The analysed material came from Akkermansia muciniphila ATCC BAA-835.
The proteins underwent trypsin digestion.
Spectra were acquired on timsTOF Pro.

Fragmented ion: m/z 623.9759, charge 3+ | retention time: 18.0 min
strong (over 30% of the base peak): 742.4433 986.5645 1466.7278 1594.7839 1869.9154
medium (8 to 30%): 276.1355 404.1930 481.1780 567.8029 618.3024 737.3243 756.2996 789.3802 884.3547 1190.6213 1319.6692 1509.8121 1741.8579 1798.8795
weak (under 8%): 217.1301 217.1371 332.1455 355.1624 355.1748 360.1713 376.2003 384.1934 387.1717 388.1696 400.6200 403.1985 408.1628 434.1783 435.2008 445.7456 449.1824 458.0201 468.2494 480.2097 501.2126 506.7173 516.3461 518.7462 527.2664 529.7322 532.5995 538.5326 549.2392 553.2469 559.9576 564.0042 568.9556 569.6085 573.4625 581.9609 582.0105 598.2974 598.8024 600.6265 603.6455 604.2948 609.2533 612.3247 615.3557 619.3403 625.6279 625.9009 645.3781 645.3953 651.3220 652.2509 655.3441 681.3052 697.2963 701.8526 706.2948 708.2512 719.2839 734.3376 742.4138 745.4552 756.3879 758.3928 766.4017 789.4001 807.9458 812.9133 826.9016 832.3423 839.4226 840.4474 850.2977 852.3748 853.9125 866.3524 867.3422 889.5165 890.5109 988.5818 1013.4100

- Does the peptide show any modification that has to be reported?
  Modified: yes (oxidation on M8).

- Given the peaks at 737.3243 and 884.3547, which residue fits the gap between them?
  Subtraction gives 147.0304, which matches the residue mass of methionine (M) with oxidation (147.0354).

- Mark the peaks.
  516.3461 = y4+; 645.3953 = y5+ +E; 742.4433 = y6+ +P; 889.5165 = y7+ +F; 986.5645 = y8+ +P; 1190.6213 = y10+ +GM(+15.99); 1319.6692 = y11+ +E; 1466.7278 = y12+ +F; 1594.7839 = y13+ +Q; 1741.8579 = y14+ +F; 1798.8795 = y15+ +G; 276.1355 = b3+ +AGF; 404.1930 = b4+ +Q; 737.3243 = b7+ +FEG; 884.3547 = b8+ +M(+15.99); 651.3220 = y11-H2O++; 789.3802 = y13-NH3++; 387.1717 = b4-NH3+; 866.3524 = b8-H2O+; 867.3422 = b8-NH3+; 376.2003 = a4+; 618.3024 = precursor-NH3+++; 1869.9154 = precursor+; 355.1624 = PEQ internal; 449.1824 = GM(+15.99)PF internal; 481.1780 = FEGM(+15.99) internal

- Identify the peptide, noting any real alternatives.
  #1 AGFQFEGM(+15.99)PFPEQLKK: high, 99%